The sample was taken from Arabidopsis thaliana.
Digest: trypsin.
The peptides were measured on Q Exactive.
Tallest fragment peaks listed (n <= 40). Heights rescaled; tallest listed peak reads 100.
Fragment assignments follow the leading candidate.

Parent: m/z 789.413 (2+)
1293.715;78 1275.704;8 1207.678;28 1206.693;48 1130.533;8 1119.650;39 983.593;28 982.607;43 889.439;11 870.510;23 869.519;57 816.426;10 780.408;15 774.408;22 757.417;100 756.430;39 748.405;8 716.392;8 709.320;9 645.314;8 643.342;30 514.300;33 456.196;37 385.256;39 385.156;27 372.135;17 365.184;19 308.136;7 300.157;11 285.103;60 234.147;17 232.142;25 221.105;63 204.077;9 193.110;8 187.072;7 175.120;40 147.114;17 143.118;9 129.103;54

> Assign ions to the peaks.
757.417: p-CH4SO 2+
1293.715: y11
221.105: b2-CH4SO
285.103: b2
869.519: y7
1206.693: y10
982.607: y8
175.120: y1
385.256: y3
1119.650: y9
756.430: y6
514.300: y4
643.342: y5
372.135: b3
780.408: p-H2O 2+
709.320: b6
645.314: b6-CH4SO
1275.704: y11-H2O
308.136: b3-CH4SO

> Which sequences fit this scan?
M[Oxidation]HSSHLLLEEPIR, almost certain